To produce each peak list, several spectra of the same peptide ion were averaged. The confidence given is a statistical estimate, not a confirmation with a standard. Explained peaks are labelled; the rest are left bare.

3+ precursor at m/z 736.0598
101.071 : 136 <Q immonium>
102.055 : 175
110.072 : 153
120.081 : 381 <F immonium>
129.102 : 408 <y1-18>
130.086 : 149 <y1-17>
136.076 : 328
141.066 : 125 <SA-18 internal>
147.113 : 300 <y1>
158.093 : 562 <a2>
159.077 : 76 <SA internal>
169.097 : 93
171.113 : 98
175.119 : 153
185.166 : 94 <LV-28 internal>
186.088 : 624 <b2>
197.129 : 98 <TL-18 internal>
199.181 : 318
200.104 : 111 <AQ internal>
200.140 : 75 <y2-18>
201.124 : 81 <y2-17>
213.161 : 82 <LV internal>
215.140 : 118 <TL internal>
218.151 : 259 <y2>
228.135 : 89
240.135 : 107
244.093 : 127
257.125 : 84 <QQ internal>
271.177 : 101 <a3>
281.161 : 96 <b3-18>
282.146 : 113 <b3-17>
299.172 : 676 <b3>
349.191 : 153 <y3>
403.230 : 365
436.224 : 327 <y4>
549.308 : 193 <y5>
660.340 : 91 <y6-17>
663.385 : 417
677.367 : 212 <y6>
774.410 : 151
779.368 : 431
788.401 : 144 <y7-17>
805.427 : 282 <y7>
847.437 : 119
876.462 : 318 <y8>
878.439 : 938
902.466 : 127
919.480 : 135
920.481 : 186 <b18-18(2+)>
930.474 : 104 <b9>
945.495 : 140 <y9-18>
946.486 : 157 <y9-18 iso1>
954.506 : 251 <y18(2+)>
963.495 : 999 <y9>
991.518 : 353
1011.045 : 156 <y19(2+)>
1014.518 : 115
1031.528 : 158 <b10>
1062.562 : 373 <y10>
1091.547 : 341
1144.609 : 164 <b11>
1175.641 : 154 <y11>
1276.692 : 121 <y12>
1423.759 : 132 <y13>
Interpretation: NALANNGKFTLVSAQQLSMAK
How sure: 99%
Modifications: none
Formula: C95H160N28O30S
Calculated monoisotopic mass: 2205.1576 Da
Intensity explained: 65%
Source protein: Penicillin-binding protein activator LpoB (lpoB, P0AB38)
Order not shown by the fragments: N1-A2, A4-K8

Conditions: Species sampled: Escherichia coli. Fragmented using HCD.